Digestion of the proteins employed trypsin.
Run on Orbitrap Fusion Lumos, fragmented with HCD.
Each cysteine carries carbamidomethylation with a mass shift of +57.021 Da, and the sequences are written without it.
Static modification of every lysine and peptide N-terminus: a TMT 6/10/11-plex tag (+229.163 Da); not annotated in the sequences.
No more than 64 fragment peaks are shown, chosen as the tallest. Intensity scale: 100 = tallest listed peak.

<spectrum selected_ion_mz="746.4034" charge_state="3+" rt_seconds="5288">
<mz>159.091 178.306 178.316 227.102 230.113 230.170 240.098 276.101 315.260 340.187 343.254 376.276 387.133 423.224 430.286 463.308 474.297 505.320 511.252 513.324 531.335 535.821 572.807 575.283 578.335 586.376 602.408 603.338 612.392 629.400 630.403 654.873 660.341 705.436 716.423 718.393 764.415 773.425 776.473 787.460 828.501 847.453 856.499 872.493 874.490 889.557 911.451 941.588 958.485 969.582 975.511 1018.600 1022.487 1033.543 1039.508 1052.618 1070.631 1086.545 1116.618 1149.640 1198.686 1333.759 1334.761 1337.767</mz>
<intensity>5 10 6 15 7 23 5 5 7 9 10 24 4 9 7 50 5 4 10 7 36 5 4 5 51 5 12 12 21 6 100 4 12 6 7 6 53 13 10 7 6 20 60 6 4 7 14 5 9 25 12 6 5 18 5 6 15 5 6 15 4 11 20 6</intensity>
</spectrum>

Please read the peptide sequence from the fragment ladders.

The precursor m/z of 746.4034 at charge 3+ translates to a neutral mass of 2236.188 Da.

y series from the C-terminal end, starting value H2O + H+ (19.018):
y1 376.276: +357.258 = K(+229.16)
y2 463.308: +87.032 = S
y3 578.335: +115.027 = D
y4 764.415: +186.080 = W
y5 911.451: +147.036 = M(+15.99)
y6 1039.508: +128.057 = Q
From the final y ion to the whole peptide (MH+): 1197.69 = a stretch of undetermined residues

b ions in order from the N-terminus, measured from a proton (1.007):
b2 430.286: +429.279 = maybe L/I + S, or T + V, after taking off the terminal +229.16; order not shown
b3 531.335: +101.049 = T
b4 630.403: +99.068 = V
b6 856.499: +226.096 = maybe E + P; order not shown
b7 969.582: +113.083 = L/I
b8 1070.631: +101.049 = T
b9 1198.686: +128.055 = Q

Result: [429.279]TV[226.096]LTQQM(ox)WDSK, incomplete where a mass is shown. Any L could be I.

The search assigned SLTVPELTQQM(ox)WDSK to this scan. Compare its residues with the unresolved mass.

The gap of 429.279 is (tmt)-SL, calculated 429.279.
The gap of 226.096 is PE, calculated 226.095.
The whole peptide comes to 2236.182 Da, against 2236.188 measured.

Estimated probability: 99%
Annotated peaks: {"immonium W": 159.09, "int PE": 227.10, "int TQ": 230.11, "tag ion": 230.17, "int QM(ox)": 276.10, "int PEL": 340.19, "y1": 376.28, "b2": 430.29, "y2": 463.31, "y6-18^2": 511.25, "b3-18": 513.32, "b3": 531.34, "y7-18^2": 575.28, "y3": 578.34, "a4": 602.41, "b4-18": 612.39, "b4": 630.40, "y4": 764.42, "a6": 828.50, "y5-64": 847.45, "b6": 856.50, "y5": 911.45, "a7": 941.59, "b7": 969.58, "y6-64": 975.51, "y6-17": 1022.49, "y6": 1039.51, "b8-18": 1052.62, "b8": 1070.63, "b9": 1198.69}
Probable second peptide in the scan: IMEIASLEK, charge 2, m/z 746.45; its peaks: b2 474.30, y2 505.32, b3 603.34, y4 705.44, b4 716.42, y5 776.47, b5 787.46, b6 874.49, y6 889.56, y7 1018.60, b8 1116.62, y8 1149.64